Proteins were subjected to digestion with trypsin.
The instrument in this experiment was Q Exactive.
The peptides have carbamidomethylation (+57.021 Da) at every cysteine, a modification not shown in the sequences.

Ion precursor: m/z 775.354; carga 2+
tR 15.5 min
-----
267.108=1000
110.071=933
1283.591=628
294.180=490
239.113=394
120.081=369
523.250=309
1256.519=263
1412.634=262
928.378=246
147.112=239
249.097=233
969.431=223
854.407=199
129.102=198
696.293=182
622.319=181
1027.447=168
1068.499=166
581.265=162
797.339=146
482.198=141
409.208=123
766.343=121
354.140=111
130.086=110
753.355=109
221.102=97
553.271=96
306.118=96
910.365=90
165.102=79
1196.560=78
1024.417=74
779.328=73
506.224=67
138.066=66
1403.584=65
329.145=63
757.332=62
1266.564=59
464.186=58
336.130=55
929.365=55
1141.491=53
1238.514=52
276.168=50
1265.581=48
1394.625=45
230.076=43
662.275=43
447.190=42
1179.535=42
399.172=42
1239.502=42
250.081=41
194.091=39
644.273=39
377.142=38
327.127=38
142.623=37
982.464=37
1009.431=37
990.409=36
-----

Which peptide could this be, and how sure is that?
HESQVDTMVNDFK (prob. 0.99)

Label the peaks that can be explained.
H immonium = 110.07; F immonium = 120.08; y1-H2O = 129.10; y1-NH3 = 130.09; y1 = 147.11; int(ND) = 230.08; a2 = 239.11; b2-H2O = 249.10; b2 = 267.11; y2-H2O = 276.17; y2 = 294.18; int(VND) = 329.15; b3-H2O = 336.13; b3 = 354.14; int(NDF) = 377.14; b7^2 = 399.17; y3 = 409.21; int(VDTM) = 447.19; b4-H2O = 464.19; b4 = 482.20; y4-NH3 = 506.22; y4 = 523.25; a5 = 553.27; b5 = 581.27; y5 = 622.32; b6 = 696.29; y6 = 753.36; precursor-H2O^2 = 766.34; b7-H2O = 779.33; b7 = 797.34; y7 = 854.41; b8-H2O = 910.37; b8 = 928.38; y8 = 969.43; b9-H2O = 1009.43; b9 = 1027.45; y9 = 1068.50; b10 = 1141.49; y10-NH3 = 1179.54; y10 = 1196.56; b11-H2O = 1238.51; b11 = 1256.52; y11-H2O = 1265.58; y11-NH3 = 1266.56; y11 = 1283.59; y12-H2O = 1394.63; b12 = 1403.58; y12 = 1412.63

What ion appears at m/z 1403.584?
m/z 1403.584 is identified as b12, representing the first 12 residues (HESQVDTMVNDF), charge 1+.

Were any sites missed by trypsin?
Missed sites: 0.

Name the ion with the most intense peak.
The annotation at m/z 267.108 is b2, which stands for the first 2 residues (HE), charge 1+.

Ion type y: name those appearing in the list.
y1, y2, y3, y4, y5, y6, y7, y8, y9, y10, y11 and y12.